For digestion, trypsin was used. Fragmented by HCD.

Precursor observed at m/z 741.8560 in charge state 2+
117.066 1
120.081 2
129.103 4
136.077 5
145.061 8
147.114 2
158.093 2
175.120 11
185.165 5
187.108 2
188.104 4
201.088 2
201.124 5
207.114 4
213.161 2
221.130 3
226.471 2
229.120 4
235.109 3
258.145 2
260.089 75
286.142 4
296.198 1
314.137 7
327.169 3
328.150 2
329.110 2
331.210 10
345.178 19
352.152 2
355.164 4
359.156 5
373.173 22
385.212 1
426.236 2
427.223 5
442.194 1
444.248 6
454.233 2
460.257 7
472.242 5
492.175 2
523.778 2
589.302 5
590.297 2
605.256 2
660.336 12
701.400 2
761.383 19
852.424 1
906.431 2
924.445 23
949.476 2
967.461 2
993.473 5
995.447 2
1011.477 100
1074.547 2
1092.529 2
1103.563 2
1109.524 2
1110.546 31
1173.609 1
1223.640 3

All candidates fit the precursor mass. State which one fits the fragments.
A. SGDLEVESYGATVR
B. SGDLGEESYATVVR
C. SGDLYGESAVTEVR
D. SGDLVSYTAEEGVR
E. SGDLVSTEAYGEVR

D, that is, SGDLVSYTAEEGVR.

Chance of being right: 99%
Interpreted peaks: a2 = 117.07 | immonium Y = 136.08 | b2 = 145.06 | y1-NH3 = 158.09 | y1 = 175.12 | int. LV-CO = 185.17 | int. VS = 187.11 | int. AE = 201.09 | int. DL-CO = 201.12 | int. LV = 213.16 | int. DL = 229.12 | b3 = 260.09 | int. GDL = 286.14 | y3 = 331.21 | a4 = 345.18 | int. SYT = 352.15 | b4-H2O = 355.16 | b4 = 373.17 | int. GDLV = 385.21 | a5 = 444.25 | b5-H2O = 454.23 | y4 = 460.26 | b5 = 472.24 | y5 = 589.30 | y6 = 660.34 | y7 = 761.38 | y8-H2O = 906.43 | y8 = 924.45 | y9-H2O = 993.47 | y9 = 1011.48 | y10-H2O = 1092.53 | y10 = 1110.55 | y11 = 1223.64